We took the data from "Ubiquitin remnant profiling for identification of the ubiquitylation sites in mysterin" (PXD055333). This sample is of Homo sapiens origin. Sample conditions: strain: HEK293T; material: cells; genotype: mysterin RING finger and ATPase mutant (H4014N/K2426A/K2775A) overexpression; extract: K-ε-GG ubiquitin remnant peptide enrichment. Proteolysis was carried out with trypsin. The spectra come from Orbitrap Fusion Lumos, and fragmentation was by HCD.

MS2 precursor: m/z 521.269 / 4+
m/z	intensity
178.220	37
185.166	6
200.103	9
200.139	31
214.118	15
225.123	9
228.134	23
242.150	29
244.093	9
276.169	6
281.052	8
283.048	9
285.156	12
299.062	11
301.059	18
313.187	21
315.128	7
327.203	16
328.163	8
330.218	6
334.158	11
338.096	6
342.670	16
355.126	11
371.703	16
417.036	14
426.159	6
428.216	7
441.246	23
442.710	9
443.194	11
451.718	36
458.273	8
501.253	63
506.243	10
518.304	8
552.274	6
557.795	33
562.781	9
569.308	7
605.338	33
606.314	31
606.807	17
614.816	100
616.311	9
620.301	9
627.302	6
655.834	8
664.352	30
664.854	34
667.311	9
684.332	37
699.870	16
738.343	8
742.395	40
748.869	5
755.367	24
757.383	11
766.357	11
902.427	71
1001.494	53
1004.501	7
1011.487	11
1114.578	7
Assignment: LQAQQDAVNIVC[+57.0215]HSK[+114.0429]TR (prob. 0.99)
Mods: carbamidomethylation on C12 and a diglycine remnant of ubiquitin on K15; Chemical formula: C85H144N30O29S; Monoisotopic mass: 2081.0436 Da; Intensity explained: 74%; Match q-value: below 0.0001; Taxon: Homo sapiens; Residues the ladder does not order: L1-Q2, T16-R17
Peaks accounted for:
614.82 y9^2
902.43 y6
501.25 y7^2
1001.49 y7
742.40 y5
684.33 b6
451.72 y6^2
664.85 y10^2 M+1
557.80 y8^2
605.34 y4
200.14 int NI-CO
664.35 y10^2
242.15 b2
755.37 b7
228.13 int NI
441.25 b4
313.19 b3
699.87 y11^2
327.20 int VNI
371.70 y5^2
214.12 int VN
285.16 int AVN
757.38 y12^2
225.12 b2-NH3
442.71 y6-H2O^2
244.09 int QD
200.10 int QA
667.31 b6-NH3
655.83 y10-NH3^2
518.30 y3
738.34 b7-NH3
328.16 int QAQ
1114.58 y8
315.13 int QDA
569.31 b5
276.17 y2
552.27 b5-NH3
748.87 y12-NH3^2